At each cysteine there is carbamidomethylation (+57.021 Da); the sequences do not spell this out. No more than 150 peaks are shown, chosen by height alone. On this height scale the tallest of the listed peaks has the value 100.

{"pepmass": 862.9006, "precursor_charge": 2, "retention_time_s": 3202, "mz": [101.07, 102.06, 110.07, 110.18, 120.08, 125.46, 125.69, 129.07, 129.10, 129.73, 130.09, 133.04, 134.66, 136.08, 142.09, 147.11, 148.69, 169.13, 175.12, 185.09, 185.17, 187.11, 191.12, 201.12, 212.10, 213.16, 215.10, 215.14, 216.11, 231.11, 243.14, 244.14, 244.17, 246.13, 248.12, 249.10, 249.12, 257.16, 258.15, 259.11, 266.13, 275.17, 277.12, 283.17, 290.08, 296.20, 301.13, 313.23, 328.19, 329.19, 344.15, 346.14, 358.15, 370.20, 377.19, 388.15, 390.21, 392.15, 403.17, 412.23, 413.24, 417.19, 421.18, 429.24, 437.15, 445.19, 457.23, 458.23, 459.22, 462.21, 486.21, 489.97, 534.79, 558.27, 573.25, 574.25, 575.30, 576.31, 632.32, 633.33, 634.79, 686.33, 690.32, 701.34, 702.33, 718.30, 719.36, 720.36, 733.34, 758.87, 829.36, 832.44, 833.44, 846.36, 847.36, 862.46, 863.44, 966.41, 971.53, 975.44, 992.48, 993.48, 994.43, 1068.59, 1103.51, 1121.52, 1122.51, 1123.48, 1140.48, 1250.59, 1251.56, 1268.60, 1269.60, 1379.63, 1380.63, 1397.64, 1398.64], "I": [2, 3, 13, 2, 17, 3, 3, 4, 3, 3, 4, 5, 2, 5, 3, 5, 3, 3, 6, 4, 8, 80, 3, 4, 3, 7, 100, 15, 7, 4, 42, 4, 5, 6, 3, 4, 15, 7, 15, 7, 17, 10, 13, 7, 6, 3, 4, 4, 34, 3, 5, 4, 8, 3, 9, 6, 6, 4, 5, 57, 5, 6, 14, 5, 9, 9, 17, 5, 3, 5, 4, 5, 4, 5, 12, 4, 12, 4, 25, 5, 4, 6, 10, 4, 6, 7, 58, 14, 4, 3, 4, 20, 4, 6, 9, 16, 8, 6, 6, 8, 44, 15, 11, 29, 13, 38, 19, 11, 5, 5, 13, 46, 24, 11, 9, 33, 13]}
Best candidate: DVIEFECISGYHQK
Match confidence: 99%
Modified residues: only the fixed ones
Formula: C76H113N19O25S
Precursor error: -0.5 ppm
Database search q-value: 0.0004
Source protein: Complement factor H isoform X1 (CFH, A0A6P9ETT6)
Position in protein: 915-928
Species: Zalophus californianus
Neutral mass: 1723.787 Da
Peaks accounted for:
101.07	Q immonium
102.06	E immonium
110.07	H immonium
120.08	F immonium
129.10	y1-H2O
130.09	y1-NH3
133.04	C(cam) immonium
136.08	Y immonium
147.11	y1
185.17	int. VI-CO
187.11	a2
201.12	int. IS
213.16	int. VI
215.10	b2
215.14	int. IE-CO
216.11	b2+i
243.14	int. IE
244.14	int. IE+i
249.12	int. EF-CO
257.16	y2-H2O
258.15	y2-NH3
259.11	int. EF-H2O
266.13	int. HQ
275.17	y2
277.12	int. EF
290.08	int. EC
301.13	int. YH
328.19	b3
358.15	int. GYH
390.21	int. IEF
403.17	int. ECI
412.23	y3
413.24	y3+i
429.24	a4
437.15	int. FEC
445.19	int. SGYH
457.23	b4
558.27	y4-NH3
575.30	y4
576.31	y4+i
632.32	y5
633.33	y5+i
634.79	y10²⁺
690.32	y11-H2O²⁺
701.34	y6-H2O
702.33	y6-NH3
719.36	y6
720.36	y6+i
733.34	b6
832.44	y7
975.44	y8-NH3
992.48	y8
993.48	y8+i
1103.51	y9-H2O
1121.52	y9
1250.59	y10-H2O
1251.56	y10-NH3
1268.60	y10
1269.60	y10+i
1379.63	y11-H2O
1380.63	y11-H2O+i
1397.64	y11
1398.64	y11+i

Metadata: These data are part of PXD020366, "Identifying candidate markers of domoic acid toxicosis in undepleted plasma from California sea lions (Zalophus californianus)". Species sampled: Zalophus californianus. The sample: material: plasma, undepleted. Digestion of the proteins employed trypsin. Acquisition was done on Orbitrap Fusion Lumos.